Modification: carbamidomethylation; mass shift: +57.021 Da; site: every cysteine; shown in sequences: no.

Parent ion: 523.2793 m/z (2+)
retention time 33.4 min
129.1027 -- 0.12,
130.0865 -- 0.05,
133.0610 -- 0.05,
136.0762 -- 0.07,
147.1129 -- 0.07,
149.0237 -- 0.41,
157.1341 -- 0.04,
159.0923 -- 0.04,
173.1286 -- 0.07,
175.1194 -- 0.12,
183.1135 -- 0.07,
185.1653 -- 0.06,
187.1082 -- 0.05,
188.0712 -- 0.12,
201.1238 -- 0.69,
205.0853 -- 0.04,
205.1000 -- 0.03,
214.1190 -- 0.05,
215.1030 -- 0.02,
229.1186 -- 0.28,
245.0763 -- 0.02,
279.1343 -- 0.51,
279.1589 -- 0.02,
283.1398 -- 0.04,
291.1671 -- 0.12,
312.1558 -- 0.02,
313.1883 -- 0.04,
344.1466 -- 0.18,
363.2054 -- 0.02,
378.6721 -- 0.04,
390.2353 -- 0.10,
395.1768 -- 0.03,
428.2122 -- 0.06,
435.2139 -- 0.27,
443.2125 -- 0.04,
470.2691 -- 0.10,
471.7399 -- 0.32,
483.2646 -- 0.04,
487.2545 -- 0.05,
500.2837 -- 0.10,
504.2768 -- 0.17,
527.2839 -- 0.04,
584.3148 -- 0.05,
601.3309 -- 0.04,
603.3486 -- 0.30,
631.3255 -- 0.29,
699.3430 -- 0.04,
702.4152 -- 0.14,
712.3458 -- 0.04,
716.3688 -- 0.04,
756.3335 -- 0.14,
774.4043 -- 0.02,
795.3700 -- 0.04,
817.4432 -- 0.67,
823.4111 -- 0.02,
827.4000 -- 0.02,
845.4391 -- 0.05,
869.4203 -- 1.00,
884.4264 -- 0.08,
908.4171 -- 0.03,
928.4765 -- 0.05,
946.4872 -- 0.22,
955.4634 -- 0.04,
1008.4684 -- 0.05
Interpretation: VEDVVNVGSK, probability 0.99
Mods: none
Calculated mass: 1044.5451 Da
Explained intensity: 41%
Bonds covered: 8 of 9
Observed mass: 1044.544 Da
Order not shown by the fragments: G8-S9
Assigned peaks: y(1) (147.1129) | y(3) (291.1671) | y(4) (390.2353) | y(5) (504.2768) | y(6) (603.3486) | y(7) (702.4152) | y(8) (817.4432) | y(9) (946.4872) | b(2) (229.1186) | b(3) (344.1466) | b(4) (443.2125) | y(1)-H2O (129.1027) | y(1)-NH3 (130.0865) | y(5)-NH3 (487.2545) | y(9)-H2O (928.4765) | a(2) (201.1238) | internal VVN (313.1883) | internal DVVN (428.2122)

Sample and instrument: Digest: trypsin. Data were collected with HCD fragmentation on Q Exactive.